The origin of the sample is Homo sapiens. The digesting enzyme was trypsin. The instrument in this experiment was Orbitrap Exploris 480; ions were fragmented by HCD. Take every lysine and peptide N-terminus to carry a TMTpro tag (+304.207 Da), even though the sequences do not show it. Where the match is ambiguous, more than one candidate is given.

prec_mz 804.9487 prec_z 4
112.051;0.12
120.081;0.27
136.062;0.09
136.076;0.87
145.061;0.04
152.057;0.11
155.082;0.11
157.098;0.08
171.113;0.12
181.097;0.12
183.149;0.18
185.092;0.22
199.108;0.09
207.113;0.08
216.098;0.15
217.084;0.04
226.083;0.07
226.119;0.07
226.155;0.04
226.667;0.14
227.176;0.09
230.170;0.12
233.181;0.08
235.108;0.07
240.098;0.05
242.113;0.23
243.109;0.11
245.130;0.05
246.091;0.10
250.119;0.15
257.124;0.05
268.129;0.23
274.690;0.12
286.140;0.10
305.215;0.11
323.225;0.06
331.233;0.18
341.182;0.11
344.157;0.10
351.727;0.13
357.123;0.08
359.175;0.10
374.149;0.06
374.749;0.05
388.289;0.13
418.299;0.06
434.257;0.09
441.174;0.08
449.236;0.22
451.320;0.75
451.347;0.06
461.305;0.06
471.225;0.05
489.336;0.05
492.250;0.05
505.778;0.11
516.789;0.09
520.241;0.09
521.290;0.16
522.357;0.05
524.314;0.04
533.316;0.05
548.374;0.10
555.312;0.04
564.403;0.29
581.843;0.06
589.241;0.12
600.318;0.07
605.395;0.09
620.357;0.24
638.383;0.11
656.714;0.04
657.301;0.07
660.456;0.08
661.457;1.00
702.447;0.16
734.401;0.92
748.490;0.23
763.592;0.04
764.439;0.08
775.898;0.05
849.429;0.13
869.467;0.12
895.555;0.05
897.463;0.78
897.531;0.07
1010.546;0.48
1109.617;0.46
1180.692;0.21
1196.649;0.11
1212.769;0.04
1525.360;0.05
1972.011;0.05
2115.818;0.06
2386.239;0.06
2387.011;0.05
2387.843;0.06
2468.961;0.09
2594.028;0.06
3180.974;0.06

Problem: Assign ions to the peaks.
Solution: y1 +K at 451.320 | y2 +L at 564.403 | y3 +P at 661.457 | y3²⁺ at 331.233 | y4 +S at 748.490 | y4²⁺ at 374.749 | y5 +F at 895.555 | y8 +PTS at 1180.692 | b1 +E at 434.257 | b2 +S at 521.290 | b3 +V at 620.357 | b4 +N at 734.401 | b5 +Y at 897.463 | b6 +L at 1010.546 | b7 +V at 1109.617 | b8 +S at 1196.649 | y7-H2O²⁺ at 533.316 | y8-H2O²⁺ at 581.843 | y9-H2O²⁺ at 638.383 | a5 at 869.467 | int. SP-CO at 157.098 | int. PT-CO at 171.113 | int. PT-H2O at 181.097 | int. SP at 185.092 | int. PT at 199.108 | int. SF-CO at 207.113 | int. SQ at 216.098 | int. LL at 227.176 | int. SF at 235.108 | int. QN at 243.109 | int. ML at 245.130 | int. NM at 246.091 | int. QQ at 257.124 | int. PTS-H2O at 268.129 | int. PTS at 286.140 | int. SQQ at 344.157 | int. NML at 359.175 | int. QNM at 374.149 | int. PTSFS at 520.241 | F immonium at 120.081 | Y immonium at 136.076 | intact tag at 305.215

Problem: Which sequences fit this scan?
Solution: ESVNYLVSQQNMLLIPTSFSPLK (confidence 0.99)